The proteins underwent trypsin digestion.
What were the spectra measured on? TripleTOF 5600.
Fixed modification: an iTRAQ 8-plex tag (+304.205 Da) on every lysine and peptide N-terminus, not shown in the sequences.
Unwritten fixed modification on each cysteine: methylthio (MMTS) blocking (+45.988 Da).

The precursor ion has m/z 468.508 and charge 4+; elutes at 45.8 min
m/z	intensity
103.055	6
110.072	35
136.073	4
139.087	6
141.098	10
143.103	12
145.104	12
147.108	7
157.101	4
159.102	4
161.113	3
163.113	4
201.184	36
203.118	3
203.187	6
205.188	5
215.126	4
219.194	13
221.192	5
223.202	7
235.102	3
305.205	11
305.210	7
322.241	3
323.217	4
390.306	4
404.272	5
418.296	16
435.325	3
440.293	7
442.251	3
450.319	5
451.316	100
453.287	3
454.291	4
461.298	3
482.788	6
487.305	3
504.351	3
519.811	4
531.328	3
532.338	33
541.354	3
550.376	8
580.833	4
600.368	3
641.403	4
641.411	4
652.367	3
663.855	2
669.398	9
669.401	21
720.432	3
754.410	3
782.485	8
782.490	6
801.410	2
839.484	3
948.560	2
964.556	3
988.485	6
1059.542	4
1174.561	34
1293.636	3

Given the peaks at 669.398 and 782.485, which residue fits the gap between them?
The spacing comes out at 113.087. That corresponds to leucine or isoleucine (L/I), residue mass 113.084.

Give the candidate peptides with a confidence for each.
  LNHLCGADFVK - very high, 99%

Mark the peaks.
451.32: y1, 110.07: imm H, 1174.56: b8, 532.34: b2, 418.30: b1, 669.40: b3, 782.49: b4, 550.38: y2, 305.21: intact tag, 988.49: b6, 641.40: a3, 390.31: a1, 1059.54: b7, 504.35: a2, 652.37: b3-17

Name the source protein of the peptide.
Phosphoacetylglucosamine mutase (PGM3, O95394), residues 245 to 255.